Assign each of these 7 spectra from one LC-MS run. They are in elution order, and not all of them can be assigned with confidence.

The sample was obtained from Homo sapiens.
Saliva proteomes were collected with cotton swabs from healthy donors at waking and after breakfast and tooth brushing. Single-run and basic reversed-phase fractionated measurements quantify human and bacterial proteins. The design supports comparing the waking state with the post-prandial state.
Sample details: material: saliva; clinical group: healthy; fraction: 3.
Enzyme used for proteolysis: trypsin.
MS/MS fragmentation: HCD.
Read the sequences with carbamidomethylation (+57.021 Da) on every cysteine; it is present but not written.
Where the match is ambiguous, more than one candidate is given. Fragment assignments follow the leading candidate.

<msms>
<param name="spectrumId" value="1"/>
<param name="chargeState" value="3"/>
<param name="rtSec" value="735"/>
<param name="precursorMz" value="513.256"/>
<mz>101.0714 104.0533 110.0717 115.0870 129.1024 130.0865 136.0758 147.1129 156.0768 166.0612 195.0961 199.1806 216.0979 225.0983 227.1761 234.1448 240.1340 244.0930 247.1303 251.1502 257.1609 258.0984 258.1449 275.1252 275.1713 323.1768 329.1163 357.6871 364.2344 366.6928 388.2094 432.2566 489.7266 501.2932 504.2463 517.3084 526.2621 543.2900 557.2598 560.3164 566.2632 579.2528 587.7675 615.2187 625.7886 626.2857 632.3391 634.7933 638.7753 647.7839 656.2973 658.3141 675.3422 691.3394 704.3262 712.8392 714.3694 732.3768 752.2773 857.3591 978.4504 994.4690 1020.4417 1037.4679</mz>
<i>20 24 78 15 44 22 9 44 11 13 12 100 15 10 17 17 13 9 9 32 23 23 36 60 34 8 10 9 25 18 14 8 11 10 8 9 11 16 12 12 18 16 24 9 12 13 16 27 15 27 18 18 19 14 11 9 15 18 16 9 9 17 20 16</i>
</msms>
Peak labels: 101.0714 (imm. Q) | 104.0533 (imm. M) | 110.0717 (imm. H) | 129.1024 (y1-H2O) | 130.0865 (y1-NH3) | 147.1129 (y1) | 199.1806 (a2) | 216.0979 (int DQ-CO) | 225.0983 (int HS) | 227.1761 (b2) | 244.0930 (int DQ) | 247.1303 (int HH-CO) | 251.1502 (b4++) | 258.1449 (y2-H2O) | 275.1252 (int HH) | 323.1768 (b6++) | 357.6871 (b7-H2O++) | 364.2344 (b3) | 366.6928 (b7++) | 388.2094 (int IHH) | 432.2566 (y3) | 489.7266 (b9++) | 501.2932 (b4) | 543.2900 (y4-NH3) | 560.3164 (y4) | 579.2528 (y10-NH3++) | 587.7675 (y10++) | 647.7839 (y11-NH3++) | 656.2973 (y11++) | 658.3141 (y5-NH3) | 675.3422 (y5) | 704.3262 (y12-NH3++) | 712.8392 (y12++) | 714.3694 (b7-H2O) | 732.3768 (b7) | 978.4504 (b9) | 1020.4417 (y9-NH3) | 1037.4679 (y9)
Interpretation: IIHHSGSMDQRQ[+0.9840]K - weak or IIHHSGSMDQR[+0.9840]QK - very weak or IIHHSGSMDQ[+0.9840]RQK - very weak
Too few site-determining ions to place the modification firmly.

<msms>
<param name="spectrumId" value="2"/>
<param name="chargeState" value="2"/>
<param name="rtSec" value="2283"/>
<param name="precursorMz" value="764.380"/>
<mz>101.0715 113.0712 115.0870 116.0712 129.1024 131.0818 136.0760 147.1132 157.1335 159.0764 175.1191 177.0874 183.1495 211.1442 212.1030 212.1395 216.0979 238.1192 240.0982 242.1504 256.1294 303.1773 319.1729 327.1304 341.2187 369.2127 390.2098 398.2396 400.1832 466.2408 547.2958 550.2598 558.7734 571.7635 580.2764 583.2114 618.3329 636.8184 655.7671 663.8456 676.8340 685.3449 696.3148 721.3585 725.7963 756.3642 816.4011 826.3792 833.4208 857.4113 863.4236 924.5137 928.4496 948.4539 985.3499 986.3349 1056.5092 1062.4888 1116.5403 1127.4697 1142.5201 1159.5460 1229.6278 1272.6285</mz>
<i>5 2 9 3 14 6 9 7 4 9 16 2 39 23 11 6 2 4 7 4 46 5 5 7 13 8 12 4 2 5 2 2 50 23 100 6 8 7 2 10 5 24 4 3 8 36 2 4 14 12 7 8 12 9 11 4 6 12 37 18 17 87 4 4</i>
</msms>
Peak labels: 101.0715 (imm. Q) | 131.0818 (a2) | 159.0764 (b2) | 175.1191 (y1) | 183.1495 (int PL-CO) | 211.1442 (int PL) | 212.1030 (int PN) | 216.0979 (int SQ) | 238.1192 (b3-H2O) | 256.1294 (b3) | 303.1773 (y3) | 327.1304 (int PND) | 341.2187 (a4) | 369.2127 (b4) | 390.2098 (y4) | 547.2958 (y5) | 571.7635 (y11-NH3++) | 580.2764 (y11++) | 618.3329 (y6) | 636.8184 (y12++) | 676.8340 (y13-NH3++) | 685.3449 (y13++) | 816.4011 (y8-NH3) | 833.4208 (y8) | 948.4539 (y9) | 1062.4888 (y10) | 1142.5201 (y11-NH3) | 1159.5460 (y11) | 1272.6285 (y12)
Interpretation: SAPLPNDSQAR[+0.9840]SGAR - strong or SAPLPNDSQ[+0.9840]ARSGAR - very weak
Too few site-determining ions to place the modification firmly.

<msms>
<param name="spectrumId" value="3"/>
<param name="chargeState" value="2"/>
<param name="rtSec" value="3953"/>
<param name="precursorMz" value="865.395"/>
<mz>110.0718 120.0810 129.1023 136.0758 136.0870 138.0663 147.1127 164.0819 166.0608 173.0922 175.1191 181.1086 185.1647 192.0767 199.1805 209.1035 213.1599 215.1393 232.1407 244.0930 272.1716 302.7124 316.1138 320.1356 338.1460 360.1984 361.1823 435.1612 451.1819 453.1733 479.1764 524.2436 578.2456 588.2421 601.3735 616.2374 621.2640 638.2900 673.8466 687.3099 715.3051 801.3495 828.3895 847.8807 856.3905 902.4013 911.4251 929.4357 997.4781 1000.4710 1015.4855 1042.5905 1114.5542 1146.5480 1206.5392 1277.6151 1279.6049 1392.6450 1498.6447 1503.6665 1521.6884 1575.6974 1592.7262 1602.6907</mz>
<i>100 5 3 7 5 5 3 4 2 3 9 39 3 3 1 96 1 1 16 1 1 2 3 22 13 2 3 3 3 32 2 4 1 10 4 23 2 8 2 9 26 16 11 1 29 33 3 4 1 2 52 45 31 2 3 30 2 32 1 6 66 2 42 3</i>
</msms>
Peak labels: 110.0718 (imm. H) | 136.0758 (imm. Y) | 175.1191 (y1) | 181.1086 (a2) | 185.1647 (int VL-CO) | 209.1035 (b2) | 213.1599 (int VL) | 215.1393 (int LT) | 232.1407 (y2) | 316.1138 (int AQ[+0.9840]D) | 320.1356 (b3-H2O) | 338.1460 (b3) | 361.1823 (y3) | 435.1612 (b4-H2O) | 453.1733 (b4) | 479.1764 (int AQ[+0.9840]DY) | 524.2436 (y4) | 588.2421 (a5) | 616.2374 (b5) | 621.2640 (y5-NH3) | 638.2900 (y5) | 687.3099 (a6) | 715.3051 (b6) | 801.3495 (y6) | 828.3895 (b7) | 856.3905 (prec-H2O++) | 902.4013 (y7) | 911.4251 (b8-H2O) | 929.4357 (b8) | 997.4781 (y8-H2O) | 1015.4855 (y8) | 1114.5542 (y9) | 1206.5392 (b10) | 1277.6151 (y10) | 1392.6450 (y11) | 1498.6447 (b12) | 1503.6665 (y12-H2O) | 1521.6884 (y12) | 1575.6974 (y13-NH3) | 1592.7262 (y13)
Interpretation: HAQ[+0.9840]DYVLTYNYEGR - very strong

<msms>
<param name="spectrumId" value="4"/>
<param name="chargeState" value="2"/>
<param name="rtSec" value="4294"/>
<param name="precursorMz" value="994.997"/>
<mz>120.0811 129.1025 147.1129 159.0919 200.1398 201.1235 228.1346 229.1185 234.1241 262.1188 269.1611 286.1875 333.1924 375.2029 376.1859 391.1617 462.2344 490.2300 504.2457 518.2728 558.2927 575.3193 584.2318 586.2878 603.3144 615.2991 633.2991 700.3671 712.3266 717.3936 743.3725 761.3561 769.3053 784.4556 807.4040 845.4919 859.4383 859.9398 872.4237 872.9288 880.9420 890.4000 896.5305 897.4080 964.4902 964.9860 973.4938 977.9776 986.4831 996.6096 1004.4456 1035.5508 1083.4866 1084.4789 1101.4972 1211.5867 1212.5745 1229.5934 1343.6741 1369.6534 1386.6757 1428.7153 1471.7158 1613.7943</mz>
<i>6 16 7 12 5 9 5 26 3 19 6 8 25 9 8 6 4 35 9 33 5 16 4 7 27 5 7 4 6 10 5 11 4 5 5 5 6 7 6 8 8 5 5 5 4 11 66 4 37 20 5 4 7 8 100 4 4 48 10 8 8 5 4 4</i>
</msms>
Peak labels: 120.0811 (imm. F) | 129.1025 (y1-H2O) | 147.1129 (y1) | 159.0919 (imm. W) | 200.1398 (int NI-CO) | 201.1235 (a2) | 228.1346 (int NI) | 229.1185 (b2) | 234.1241 (int FN-CO) | 262.1188 (int FN) | 286.1875 (int R[+0.9840]K) | 333.1924 (y2) | 375.2029 (int FNI) | 376.1859 (b3) | 391.1617 (int EFN) | 462.2344 (a4) | 490.2300 (b4) | 504.2457 (int EFNI) | 518.2728 (y4) | 575.3193 (a5) | 584.2318 (int PNEGAD) | 586.2878 (b5-NH3) | 603.3144 (b5) | 615.2991 (y11++) | 633.2991 (y5) | 743.3725 (b6-NH3) | 761.3561 (y7) | 807.4040 (y14++) | 872.4237 (y15-NH3++) | 872.9288 (y15-NH3++ isotope) | 880.9420 (y15++) | 890.4000 (y8) | 986.4831 (prec-NH3++) | 1004.4456 (y9) | 1083.4866 (y10-H2O) | 1084.4789 (y10-NH3) | 1101.4972 (y10) | 1212.5745 (y11-NH3) | 1229.5934 (y11) | 1369.6534 (y12-NH3) | 1386.6757 (y12) | 1471.7158 (b13) | 1613.7943 (y14)
Interpretation: VEFNIR[+0.9840]KPNEGADGQWK - very strong

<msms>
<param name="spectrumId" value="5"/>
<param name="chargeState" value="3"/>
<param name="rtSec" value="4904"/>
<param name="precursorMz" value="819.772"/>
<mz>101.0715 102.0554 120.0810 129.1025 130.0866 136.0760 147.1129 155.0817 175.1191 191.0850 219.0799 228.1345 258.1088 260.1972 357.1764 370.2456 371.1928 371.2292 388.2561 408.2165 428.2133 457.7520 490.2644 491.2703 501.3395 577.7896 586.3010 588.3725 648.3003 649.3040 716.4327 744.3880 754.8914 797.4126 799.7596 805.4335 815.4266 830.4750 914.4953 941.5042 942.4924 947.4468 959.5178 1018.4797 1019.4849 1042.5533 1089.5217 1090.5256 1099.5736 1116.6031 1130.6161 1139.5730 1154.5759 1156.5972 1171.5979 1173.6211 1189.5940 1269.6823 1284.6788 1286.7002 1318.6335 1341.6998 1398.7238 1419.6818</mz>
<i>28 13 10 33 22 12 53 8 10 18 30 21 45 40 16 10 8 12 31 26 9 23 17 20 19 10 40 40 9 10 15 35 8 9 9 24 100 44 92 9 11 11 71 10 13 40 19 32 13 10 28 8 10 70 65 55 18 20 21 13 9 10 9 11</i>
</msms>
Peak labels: 101.0715 (imm. Q) | 102.0554 (imm. E) | 129.1025 (y1-H2O) | 130.0866 (y1-NH3) | 147.1129 (y1) | 228.1345 (int VQ) | 258.1088 (int QE) | 260.1972 (y2) | 357.1764 (int VQE) | 370.2456 (y3-H2O) | 371.1928 (int QEL) | 371.2292 (y3-NH3) | 388.2561 (y3) | 408.2165 (b8++) | 428.2133 (int AVQE) | 457.7520 (b9++) | 501.3395 (y4) | 577.7896 (b11-NH3++) | 586.3010 (b11++) | 588.3725 (y5) | 716.4327 (y6) | 744.3880 (b7) | 797.4126 (b8-H2O) | 815.4266 (b8) | 830.4750 (y7) | 914.4953 (b9) | 941.5042 (y8-H2O) | 942.4924 (y8-NH3) | 959.5178 (y8) | 1042.5533 (b10) | 1116.6031 (y9) | 1154.5759 (b11-NH3) | 1156.5972 (y10-NH3) | 1171.5979 (b11) | 1173.6211 (y10) | 1269.6823 (y11-NH3) | 1284.6788 (b12) | 1286.7002 (y11) | 1341.6998 (b13) | 1398.7238 (y12-NH3)
Interpretation: KLDNTTAAVQELGR[+0.9840]ENQSLQIK - very strong

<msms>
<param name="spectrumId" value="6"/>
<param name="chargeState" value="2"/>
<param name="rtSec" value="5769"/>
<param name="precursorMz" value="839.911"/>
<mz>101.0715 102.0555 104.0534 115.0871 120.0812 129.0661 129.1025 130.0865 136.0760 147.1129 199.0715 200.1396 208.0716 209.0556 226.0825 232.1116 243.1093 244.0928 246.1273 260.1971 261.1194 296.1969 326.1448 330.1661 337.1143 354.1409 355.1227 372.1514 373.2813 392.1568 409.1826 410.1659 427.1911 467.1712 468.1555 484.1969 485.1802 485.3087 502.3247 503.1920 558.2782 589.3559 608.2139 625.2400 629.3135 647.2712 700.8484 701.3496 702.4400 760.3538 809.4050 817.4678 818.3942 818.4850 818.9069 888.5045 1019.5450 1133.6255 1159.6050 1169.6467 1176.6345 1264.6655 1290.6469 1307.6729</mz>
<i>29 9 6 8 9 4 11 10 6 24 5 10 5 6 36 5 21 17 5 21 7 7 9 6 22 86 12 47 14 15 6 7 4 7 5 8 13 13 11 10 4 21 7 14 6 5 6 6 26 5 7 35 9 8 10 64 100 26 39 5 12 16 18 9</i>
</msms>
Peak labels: 101.0715 (imm. Q) | 102.0555 (a1) | 104.0534 (imm. M) | 129.1025 (y1-H2O) | 130.0865 (y1-NH3) | 147.1129 (y1) | 226.0825 (b2-H2O) | 243.1093 (int NQ) | 244.0928 (b2) | 260.1971 (y2) | 330.1661 (int LSE) | 354.1409 (b3-H2O) | 355.1227 (b3-NH3) | 372.1514 (b3) | 373.2813 (y3) | 485.1802 (b4-H2O) | 502.3247 (y4) | 503.1920 (b4) | 589.3559 (y5) | 702.4400 (y6) | 817.4678 (y7) | 888.5045 (y8) | 1019.5450 (y9) | 1159.6050 (y10-NH3) | 1176.6345 (y10) | 1290.6469 (y11-NH3) | 1307.6729 (y11)
Interpretation: ENQMR[+0.9840]MADLSELLK - very strong

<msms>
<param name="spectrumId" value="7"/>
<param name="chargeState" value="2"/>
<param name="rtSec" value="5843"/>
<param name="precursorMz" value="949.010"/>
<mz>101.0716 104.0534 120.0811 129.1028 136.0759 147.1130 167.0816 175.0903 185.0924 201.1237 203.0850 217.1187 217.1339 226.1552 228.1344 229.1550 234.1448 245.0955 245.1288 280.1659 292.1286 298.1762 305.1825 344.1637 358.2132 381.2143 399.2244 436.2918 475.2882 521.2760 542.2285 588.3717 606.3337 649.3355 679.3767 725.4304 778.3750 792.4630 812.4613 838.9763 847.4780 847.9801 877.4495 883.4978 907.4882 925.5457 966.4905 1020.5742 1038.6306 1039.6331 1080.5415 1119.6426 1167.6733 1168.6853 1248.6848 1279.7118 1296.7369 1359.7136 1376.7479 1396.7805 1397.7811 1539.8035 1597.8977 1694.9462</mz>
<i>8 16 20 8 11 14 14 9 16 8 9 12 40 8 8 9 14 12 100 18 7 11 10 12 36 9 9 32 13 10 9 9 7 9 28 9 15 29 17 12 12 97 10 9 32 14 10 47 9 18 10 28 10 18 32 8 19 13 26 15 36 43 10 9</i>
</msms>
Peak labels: 104.0534 (imm. M) | 129.1028 (y1-H2O) | 147.1130 (y1) | 175.0903 (a2) | 203.0850 (b2) | 217.1187 (y2-NH3) | 234.1448 (y2) | 280.1659 (int PSL-H2O) | 298.1762 (int PSL) | 305.1825 (y3) | 399.2244 (int PSLT) | 475.2882 (y5) | 588.3717 (y6) | 725.4304 (y7) | 812.4613 (y8) | 883.4978 (y17++) | 925.5457 (y9) | 1038.6306 (y10) | 1167.6733 (y11) | 1694.9462 (y16)
Interpretation: MAPSLTQ[+0.9840]EILSHLGLASK - very strong